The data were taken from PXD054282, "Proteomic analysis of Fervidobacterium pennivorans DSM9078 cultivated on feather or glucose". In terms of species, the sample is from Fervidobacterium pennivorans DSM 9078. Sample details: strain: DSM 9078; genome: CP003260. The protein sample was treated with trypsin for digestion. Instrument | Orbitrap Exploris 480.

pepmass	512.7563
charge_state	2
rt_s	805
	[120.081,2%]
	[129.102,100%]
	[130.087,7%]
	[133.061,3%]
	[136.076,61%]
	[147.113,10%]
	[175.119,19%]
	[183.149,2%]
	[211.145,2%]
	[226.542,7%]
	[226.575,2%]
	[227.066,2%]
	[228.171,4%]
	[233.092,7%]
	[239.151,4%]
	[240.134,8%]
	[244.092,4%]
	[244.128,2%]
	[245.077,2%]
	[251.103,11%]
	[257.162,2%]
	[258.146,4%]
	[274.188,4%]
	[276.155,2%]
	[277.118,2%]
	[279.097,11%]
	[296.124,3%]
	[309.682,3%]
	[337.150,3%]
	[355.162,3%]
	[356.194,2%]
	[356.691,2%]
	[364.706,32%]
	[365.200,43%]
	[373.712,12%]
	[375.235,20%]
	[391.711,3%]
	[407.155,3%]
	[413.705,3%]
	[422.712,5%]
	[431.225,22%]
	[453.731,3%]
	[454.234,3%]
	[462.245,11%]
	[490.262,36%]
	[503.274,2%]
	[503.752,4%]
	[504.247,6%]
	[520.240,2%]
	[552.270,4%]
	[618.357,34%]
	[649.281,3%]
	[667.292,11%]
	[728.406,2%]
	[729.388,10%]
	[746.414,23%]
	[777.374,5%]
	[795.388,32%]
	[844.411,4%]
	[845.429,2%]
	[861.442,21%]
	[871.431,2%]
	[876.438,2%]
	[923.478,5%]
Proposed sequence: YDQKDTVR
Certainty: 99%
Modified residues: none
Monoisotopic mass: 1023.4985 Da
Precursor mass error: -0.5 ppm
Intensity explained: 59%
Bond coverage: 7 of 7
Species: Fervidobacterium pennivorans
Measured neutral mass: 1023.498 Da
Order not shown by the fragments: none
Fragment annotation: 136.076 -> imm(Y) | 175.119 -> y1 | 244.092 -> int DQ | 244.128 -> int KD | 251.103 -> a2 | 257.162 -> y2-NH3 | 274.188 -> y2 | 279.097 -> b2 | 309.682 -> y5^2 | 364.706 -> y6-H2O^2 | 365.200 -> y6-NH3^2 | 373.712 -> y6^2 | 375.235 -> y3 | 407.155 -> b3 | 422.712 -> y7-NH3^2 | 431.225 -> y7^2 | 490.262 -> y4 | 503.752 -> prec-H2O^2 | 504.247 -> prec-NH3^2 | 618.357 -> y5 | 728.406 -> y6-H2O | 729.388 -> y6-NH3 | 746.414 -> y6 | 844.411 -> y7-NH3 | 861.442 -> y7